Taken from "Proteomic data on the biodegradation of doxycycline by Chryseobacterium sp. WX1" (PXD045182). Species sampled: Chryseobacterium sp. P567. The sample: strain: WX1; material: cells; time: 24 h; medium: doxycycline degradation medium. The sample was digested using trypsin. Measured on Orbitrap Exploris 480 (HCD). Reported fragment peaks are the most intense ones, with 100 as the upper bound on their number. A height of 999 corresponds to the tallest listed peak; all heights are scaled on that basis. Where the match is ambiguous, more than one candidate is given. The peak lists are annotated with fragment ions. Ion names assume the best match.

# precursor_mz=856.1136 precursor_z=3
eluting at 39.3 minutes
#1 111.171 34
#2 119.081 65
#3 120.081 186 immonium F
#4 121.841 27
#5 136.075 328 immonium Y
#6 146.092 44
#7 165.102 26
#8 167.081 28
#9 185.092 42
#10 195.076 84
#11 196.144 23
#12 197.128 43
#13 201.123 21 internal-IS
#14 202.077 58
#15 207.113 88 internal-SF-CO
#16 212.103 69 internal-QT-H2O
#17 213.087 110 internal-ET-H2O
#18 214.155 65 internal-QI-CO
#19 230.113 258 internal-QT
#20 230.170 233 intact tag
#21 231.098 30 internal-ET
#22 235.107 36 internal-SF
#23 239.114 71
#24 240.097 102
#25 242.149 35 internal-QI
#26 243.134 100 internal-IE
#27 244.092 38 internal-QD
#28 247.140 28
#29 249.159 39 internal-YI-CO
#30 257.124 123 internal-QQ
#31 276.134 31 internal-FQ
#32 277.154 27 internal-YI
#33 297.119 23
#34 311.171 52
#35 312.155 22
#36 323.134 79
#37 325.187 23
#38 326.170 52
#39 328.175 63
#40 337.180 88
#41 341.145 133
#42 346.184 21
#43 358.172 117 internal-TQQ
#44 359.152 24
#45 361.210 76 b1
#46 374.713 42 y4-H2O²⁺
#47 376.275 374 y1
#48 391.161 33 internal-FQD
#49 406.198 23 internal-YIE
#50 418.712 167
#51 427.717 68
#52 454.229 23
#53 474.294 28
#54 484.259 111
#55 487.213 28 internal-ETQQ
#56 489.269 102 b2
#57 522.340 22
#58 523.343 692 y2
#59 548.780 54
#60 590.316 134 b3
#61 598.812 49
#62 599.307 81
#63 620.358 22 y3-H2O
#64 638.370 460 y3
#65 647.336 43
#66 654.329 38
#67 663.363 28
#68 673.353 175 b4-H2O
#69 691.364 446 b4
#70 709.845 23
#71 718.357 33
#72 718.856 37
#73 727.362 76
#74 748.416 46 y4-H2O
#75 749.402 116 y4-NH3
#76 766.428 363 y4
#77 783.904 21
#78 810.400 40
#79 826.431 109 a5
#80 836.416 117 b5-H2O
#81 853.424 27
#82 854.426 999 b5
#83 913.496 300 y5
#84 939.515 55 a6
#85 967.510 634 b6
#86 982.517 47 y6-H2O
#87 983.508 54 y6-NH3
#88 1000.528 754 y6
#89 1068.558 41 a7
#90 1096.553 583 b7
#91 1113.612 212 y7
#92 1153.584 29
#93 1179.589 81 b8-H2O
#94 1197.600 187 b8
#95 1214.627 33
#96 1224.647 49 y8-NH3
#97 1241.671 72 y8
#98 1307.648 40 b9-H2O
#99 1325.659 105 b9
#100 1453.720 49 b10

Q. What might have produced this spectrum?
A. {"[TMT6plex]-MQTTYIETQQISFQDFK[TMT6plex]": 0.99}